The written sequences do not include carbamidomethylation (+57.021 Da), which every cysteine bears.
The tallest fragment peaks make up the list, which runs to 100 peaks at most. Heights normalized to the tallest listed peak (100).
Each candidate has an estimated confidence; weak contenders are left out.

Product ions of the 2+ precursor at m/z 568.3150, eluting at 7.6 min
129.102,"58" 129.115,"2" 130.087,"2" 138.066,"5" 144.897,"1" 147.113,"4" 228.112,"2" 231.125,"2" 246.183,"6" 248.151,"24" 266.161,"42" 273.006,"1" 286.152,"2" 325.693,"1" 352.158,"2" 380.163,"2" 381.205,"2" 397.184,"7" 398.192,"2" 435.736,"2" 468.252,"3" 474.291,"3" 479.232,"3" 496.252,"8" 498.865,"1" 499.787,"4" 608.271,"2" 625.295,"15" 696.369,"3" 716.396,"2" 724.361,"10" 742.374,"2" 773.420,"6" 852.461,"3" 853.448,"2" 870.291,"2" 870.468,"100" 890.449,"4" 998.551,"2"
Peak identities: y1 147.113 | y2 246.183 | y4 474.291 | y7 716.396 | y8 773.420 | y9 870.468 | y9++ 435.736 | y10 998.551 | y10++ 499.787 | b2 266.161 | b8++ 381.205 | b9 890.449 | y1-H2O 129.102 | y1-NH3 130.087 | y9-H2O 852.461 | y9-NH3 853.448 | b2-H2O 248.151 | int PGGGQ 397.184 | int PGGGQV 496.252
Peptide candidates:
1) HKPGGGQVEVK (99%)
Mods: none | Calculated monoisotopic mass: 1134.6146 Da | Mass error: +0.8 ppm | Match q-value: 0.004 | Species: Homo sapiens | Measured neutral mass: 1134.615 Da | Specificity: one end was not made by the enzyme | Order not shown by the fragments: G5-Q7

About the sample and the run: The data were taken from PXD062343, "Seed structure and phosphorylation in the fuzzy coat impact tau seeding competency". The material is from Homo sapiens. Conditions of this sample: treatment: CK1 delta kinase. Proteolysis: trypsin. The instrument in this experiment was Orbitrap Exploris 480; ions were fragmented by HCD.